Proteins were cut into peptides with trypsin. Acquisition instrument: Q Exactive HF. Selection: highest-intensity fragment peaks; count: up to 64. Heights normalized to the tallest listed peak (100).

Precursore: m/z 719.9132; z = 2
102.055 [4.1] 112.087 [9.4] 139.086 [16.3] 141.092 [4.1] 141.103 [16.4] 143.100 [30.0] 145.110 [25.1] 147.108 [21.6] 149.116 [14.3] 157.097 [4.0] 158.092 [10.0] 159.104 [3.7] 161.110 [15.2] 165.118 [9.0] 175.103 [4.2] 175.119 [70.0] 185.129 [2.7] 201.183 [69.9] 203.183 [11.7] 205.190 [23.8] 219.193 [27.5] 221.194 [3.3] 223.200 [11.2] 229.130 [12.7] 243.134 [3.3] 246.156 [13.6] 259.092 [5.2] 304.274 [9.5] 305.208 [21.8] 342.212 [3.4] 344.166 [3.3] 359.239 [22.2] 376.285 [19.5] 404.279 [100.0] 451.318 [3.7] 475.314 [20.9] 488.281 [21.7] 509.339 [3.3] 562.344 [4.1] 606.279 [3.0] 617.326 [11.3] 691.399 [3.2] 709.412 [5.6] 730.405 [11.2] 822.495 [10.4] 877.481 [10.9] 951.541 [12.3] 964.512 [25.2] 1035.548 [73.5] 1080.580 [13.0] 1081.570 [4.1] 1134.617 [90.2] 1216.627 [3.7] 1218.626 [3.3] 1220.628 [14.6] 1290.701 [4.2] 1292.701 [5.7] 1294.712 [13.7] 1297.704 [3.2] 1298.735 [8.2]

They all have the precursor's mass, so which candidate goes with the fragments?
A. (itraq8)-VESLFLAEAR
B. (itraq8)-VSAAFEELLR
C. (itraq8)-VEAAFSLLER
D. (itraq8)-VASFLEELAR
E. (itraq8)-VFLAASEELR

Chosen: D ((itraq8)-VASFLEELAR). b and y ions that find a matching peak: 4 for A, 5 for B, 3 for C, 16 for D and 3 for E.

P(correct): 99%
Peak annotations: {"102.06": "immonium E", "112.09": "immonium R-NH3", "158.09": "y1-NH3", "175.12": "y1", "185.13": "internal-LA", "229.13": "y2-NH3", "243.13": "internal-LE", "246.16": "y2", "259.09": "internal-EE", "305.21": "whole tag", "342.21": "y3-NH3", "359.24": "y3", "376.29": "a1", "404.28": "b1", "475.31": "b2", "488.28": "y4", "562.34": "b3", "617.33": "y5", "691.40": "b4-H2O", "709.41": "b4", "730.41": "y6", "822.50": "b5", "877.48": "y7", "951.54": "b6", "964.51": "y8", "1035.55": "y9", "1080.58": "b7"}